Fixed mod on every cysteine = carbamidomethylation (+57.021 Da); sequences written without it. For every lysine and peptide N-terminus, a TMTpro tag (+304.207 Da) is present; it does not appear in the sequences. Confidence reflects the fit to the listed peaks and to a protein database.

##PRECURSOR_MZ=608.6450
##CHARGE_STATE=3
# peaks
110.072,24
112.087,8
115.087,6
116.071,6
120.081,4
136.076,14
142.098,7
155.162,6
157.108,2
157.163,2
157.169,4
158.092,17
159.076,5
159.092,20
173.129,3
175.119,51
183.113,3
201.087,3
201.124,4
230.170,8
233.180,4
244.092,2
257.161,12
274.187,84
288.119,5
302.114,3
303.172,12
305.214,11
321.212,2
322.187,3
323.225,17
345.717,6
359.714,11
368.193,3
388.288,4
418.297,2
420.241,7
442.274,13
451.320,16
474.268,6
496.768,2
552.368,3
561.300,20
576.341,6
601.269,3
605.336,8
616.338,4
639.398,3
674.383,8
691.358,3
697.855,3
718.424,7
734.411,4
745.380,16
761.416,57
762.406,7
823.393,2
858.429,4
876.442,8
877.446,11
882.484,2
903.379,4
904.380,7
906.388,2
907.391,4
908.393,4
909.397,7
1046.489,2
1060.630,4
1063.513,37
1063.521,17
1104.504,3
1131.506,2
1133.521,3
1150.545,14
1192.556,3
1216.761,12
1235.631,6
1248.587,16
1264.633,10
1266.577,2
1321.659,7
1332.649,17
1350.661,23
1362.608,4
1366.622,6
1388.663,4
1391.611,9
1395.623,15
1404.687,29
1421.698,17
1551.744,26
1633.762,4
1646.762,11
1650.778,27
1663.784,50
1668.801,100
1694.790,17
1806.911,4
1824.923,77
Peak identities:
* 175.119 = y1 +R
* 274.187 = y2 +V
* 474.268 = y4 +AE
* 561.300 = y5 +S
* 674.383 = y6 +L
* 761.416 = y7 +S
* 876.442 = y8 +D
* 1248.587 = y11 +GEW
* 1404.687 = y12 +R
* 420.241 = b1 +D
* 576.341 = b2 +R
* 762.406 = b4 +GE
* 1063.513 = b6 +WD
* 1150.545 = b7 +S
* 1350.661 = b9 +LS
* 1421.698 = b10 +A
* 157.108 = y1-H2O
* 158.092 = y1-NH3
* 257.161 = y2-NH3
* 858.429 = y8-H2O
* 616.338 = b3-NH3
* 745.380 = b4-NH3
* 1046.489 = b6-NH3
* 1133.521 = b7-NH3
* 1332.649 = b9-H2O
* 734.411 = a4
* 159.076 = SA internal
* 173.129 = SL-CO internal
* 183.113 = SL-H2O internal
* 201.087 = AE internal
* 201.124 = SL internal
* 288.119 = SAE internal
* 302.114 = WD internal
* 112.087 = R-NH3 immonium
* 159.092 = W immonium
* 305.214 = intact tag
Likeliest peptide: DRGEWDSLSAEVR, 99%
PTMs: only the fixed ones | Mass error: -0.1 ppm | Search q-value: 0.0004 | From protein: Ubiquitin conjugation factor E4 A (UBE4A, A0A9F2QU65) | Position in protein: 825-837 | Taxon: Python bivittatus | Order not shown by the fragments: G3-E4

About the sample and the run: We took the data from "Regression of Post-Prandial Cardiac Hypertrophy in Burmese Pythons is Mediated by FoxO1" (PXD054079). Source species: Python bivittatus. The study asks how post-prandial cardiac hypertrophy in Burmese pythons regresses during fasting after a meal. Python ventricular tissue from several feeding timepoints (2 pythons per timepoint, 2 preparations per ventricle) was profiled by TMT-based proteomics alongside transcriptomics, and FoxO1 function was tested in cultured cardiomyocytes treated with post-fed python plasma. Experimental condition: material: heart ventricle tissue; mixed: pooled feeding timepoints (TMT multiplex). Cleavage enzyme: trypsin. For these measurements the instrument was Q Exactive HF-X. Fragment peaks have been charge-reduced to 1+ wherever their charge could be determined.